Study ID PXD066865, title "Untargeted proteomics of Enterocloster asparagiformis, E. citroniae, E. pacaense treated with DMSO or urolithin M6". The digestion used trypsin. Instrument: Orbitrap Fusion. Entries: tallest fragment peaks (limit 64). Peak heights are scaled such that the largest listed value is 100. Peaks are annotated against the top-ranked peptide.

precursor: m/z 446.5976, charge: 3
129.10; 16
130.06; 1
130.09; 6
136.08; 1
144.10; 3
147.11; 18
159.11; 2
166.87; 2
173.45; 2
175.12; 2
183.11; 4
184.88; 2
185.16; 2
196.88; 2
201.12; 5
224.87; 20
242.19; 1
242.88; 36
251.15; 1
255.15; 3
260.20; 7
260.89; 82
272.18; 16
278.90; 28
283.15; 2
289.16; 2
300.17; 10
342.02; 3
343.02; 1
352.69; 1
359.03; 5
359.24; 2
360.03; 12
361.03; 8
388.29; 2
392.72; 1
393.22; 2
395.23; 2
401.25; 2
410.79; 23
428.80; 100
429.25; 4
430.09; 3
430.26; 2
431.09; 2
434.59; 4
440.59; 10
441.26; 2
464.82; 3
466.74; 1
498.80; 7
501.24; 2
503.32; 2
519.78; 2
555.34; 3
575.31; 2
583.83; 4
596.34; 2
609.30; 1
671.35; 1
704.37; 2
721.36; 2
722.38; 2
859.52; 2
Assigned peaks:
- 147.11: y(1)
- 388.29: y(3)
- 503.32: y(4)
- 859.52: y(7)
- 430.26: y(7)++
- 498.80: y(8)++
- 555.34: y(9)++
- 722.38: b(6)
- 596.34: b(10)++
- 129.10: y(1)-H2O
- 130.09: y(1)-NH3
- 704.37: b(6)-H2O
- 352.69: b(6)-H2O++
- 466.74: b(8)-H2O++
- 201.12: a(2)
- 440.59: precursor-H2O+++
Candidate sequences:
* EVIHKDLDLKK (probable)
Precursor mass error: -0.4 ppm | Matched intensity: 16% | Source protein: Glutamate--tRNA ligase (gltX, C0CZS3) | Protein positions: 330-340 | Observed mass: 1336.771 Da | Order not shown by the fragments: E1-V2, K5-D6, L9-K10